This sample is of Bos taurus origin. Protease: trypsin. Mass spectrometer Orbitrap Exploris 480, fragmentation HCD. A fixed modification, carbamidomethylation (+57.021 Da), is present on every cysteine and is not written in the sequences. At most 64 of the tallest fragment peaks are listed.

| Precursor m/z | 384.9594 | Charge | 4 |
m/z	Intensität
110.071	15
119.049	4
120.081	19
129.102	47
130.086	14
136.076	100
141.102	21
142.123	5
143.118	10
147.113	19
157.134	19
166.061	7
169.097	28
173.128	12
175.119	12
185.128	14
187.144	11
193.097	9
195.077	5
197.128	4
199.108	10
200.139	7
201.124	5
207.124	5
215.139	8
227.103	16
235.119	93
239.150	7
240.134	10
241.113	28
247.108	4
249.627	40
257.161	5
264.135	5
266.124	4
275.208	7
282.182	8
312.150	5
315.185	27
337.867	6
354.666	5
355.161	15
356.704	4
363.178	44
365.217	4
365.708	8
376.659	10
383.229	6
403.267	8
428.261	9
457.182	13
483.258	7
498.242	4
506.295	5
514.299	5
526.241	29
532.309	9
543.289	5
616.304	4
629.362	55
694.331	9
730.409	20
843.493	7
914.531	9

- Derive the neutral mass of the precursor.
  1535.808 Da. Working: subtract the proton mass 1.00728 from the m/z, then multiply by 4.

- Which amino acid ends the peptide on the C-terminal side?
  K (lysine).

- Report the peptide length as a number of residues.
  A total of 13 residues.

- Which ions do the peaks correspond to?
  147.113 → y1 +K
275.208 → y2 +K
403.267 → y3 +Q
532.309 → y4 +E
629.362 → y5 +P
315.185 → y5^2
730.409 → y6 +T
365.708 → y6^2
843.493 → y7 +L
914.531 → y8 +A
506.295 → y9^2 +P
337.867 → y9^3
235.119 → b2 +PH
363.178 → b3 +Q
526.241 → b4 +Y
312.150 → b5^2 +P
694.331 → b6 +A
129.102 → y1-H2O
130.086 → y1-NH3
514.299 → y4-H2O
356.704 → y6-H2O^2
207.124 → a2
141.102 → internal PA-CO
157.134 → internal AL-CO
169.097 → internal PA
185.128 → internal AL
187.144 → internal LT-CO
197.128 → internal LT-H2O
199.108 → internal TP
215.139 → internal LT
227.103 → internal PE
257.161 → internal QK
266.124 → internal HQ
282.182 → internal PAL
355.161 → internal PEQ
383.229 → internal PALT
483.258 → internal PEQK
110.071 → imm(H)
136.076 → imm(Y)

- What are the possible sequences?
  PHQYPALTPEQKK
Confidence in the match: 99%